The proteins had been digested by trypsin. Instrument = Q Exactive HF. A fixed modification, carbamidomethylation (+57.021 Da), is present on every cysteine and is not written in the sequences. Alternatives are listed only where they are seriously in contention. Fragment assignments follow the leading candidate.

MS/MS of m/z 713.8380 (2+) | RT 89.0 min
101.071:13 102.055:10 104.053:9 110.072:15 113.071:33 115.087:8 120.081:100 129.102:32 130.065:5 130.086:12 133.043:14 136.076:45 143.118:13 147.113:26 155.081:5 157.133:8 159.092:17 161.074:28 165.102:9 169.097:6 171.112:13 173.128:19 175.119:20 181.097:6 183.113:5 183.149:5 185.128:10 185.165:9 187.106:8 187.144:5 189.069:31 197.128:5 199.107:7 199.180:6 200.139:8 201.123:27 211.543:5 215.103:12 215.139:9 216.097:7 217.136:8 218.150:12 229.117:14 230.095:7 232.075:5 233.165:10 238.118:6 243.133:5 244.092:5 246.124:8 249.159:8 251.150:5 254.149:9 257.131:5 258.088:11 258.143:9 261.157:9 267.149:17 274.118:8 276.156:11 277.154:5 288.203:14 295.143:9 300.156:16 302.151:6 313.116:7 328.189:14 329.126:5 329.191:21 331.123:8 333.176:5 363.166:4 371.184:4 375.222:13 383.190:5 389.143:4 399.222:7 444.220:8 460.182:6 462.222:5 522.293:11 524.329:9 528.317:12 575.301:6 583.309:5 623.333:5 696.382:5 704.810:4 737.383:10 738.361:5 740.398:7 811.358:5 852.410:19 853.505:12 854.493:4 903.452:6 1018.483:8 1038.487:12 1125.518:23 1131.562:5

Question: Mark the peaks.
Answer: y1 (147.113), y2 (276.156), y3 (375.222), y4 (522.293), y5 (623.333), y6 (737.383), y7 (852.410), y8 (1038.487), y9 (1125.518), b2 (189.069), b3 (302.151), y1-H2O (129.102), y1-NH3 (130.086), y2-H2O (258.143), a2 (161.074), internal DNT-H2O (313.116), internal DNT (331.123), internal NTF (363.166), internal SWD (389.143), imm E (102.055), imm M (104.053), imm F (120.081), imm W (159.092)

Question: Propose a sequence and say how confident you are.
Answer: GMISWDNTFVEK
ID confidence: 99%
Alternative assignments: none

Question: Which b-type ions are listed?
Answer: b2 and b3.

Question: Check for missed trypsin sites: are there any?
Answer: The peptide contains none.

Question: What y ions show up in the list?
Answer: y1, y2, y3, y4, y5, y6, y7, y8 and y9.